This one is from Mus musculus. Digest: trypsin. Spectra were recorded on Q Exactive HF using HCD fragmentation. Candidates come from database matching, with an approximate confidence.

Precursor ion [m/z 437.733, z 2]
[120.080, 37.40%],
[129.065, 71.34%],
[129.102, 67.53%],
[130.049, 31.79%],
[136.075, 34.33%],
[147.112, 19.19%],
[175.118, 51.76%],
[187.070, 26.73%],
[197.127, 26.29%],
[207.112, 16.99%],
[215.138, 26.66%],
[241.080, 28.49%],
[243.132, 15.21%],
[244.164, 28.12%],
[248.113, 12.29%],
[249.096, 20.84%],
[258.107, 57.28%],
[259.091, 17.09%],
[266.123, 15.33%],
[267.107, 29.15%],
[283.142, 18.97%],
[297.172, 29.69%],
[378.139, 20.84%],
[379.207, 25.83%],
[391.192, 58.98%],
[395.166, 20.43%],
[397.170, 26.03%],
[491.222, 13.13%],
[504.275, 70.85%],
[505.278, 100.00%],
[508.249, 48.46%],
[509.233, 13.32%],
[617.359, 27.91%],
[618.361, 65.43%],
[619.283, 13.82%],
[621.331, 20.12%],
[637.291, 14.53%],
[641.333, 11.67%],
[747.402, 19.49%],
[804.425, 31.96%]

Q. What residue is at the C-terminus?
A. Arginine (R).

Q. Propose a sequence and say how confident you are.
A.
#1 AGEILSER (99%)

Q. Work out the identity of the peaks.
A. 129.065 (b2); 175.118 (y1); 258.107 (b3); 391.192 (y3); 504.275 (y4); 617.359 (y5)

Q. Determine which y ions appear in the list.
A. y1, y3, y4 and y5.